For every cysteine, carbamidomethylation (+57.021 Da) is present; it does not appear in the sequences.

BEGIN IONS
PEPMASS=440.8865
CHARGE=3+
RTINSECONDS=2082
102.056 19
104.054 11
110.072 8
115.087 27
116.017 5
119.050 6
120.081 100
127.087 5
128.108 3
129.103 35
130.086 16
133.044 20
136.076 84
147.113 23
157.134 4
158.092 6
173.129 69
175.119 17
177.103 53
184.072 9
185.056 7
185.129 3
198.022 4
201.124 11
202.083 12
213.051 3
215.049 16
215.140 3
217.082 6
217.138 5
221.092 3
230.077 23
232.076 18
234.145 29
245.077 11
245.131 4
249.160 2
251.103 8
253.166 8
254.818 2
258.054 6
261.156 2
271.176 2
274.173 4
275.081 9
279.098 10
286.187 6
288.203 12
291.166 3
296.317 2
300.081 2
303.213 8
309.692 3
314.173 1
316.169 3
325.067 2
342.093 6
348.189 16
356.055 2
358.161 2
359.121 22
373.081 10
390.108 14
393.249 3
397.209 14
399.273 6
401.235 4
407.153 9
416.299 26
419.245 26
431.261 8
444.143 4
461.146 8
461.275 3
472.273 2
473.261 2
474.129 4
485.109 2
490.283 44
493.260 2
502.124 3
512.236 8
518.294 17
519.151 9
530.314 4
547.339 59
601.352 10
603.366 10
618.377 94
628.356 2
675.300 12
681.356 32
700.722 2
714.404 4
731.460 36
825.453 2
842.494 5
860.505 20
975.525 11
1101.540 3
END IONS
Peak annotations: y1 at 147.11 | y2 at 303.21 | y3 at 416.30 | y4 at 547.34 | y4^2+ at 274.17 | y5 at 618.38 | y5^2+ at 309.69 | y6 at 731.46 | y7 at 860.51 | y8 at 975.53 | b2 at 232.08 | b4 at 461.15 | y1-H2O at 129.10 | y1-NH3 at 130.09 | y2-NH3 at 286.19 | y3-NH3 at 399.27 | y4-NH3 at 530.31 | y5-NH3 at 601.35 | y7-H2O at 842.49 | internal ELA at 314.17 | internal LAM at 316.17 | internal DEL at 358.16 | internal NDE at 359.12 | internal CND at 390.11 | internal MLR at 401.24 | internal AMLR at 472.27 | internal CNDE at 519.15 | E immonium at 102.06 | M immonium at 104.05 | C(cam) immonium at 133.04
Proposed peptide: ACNDELAMLRK
Assignment confidence: 0.99
Elemental formula: C53H93N17O18S2 | Monoisotopic mass: 1319.6326 Da | Bonds covered: 9 of 10 | Precursor neutral mass: 1319.638 Da | Residues whose order the peaks leave open: A1-C2
Likely also present: SLYGLGGSK (2+, m/z 441.24): b2 at 201.12 | y2 at 234.15 | y3 at 291.17 | y4 at 348.19 | y5 at 461.28 | y6 at 518.29 | y7 at 681.36

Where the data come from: Sample conditions: material: cell pellet. enzyme=trypsin. These spectra were measured on Q Exactive.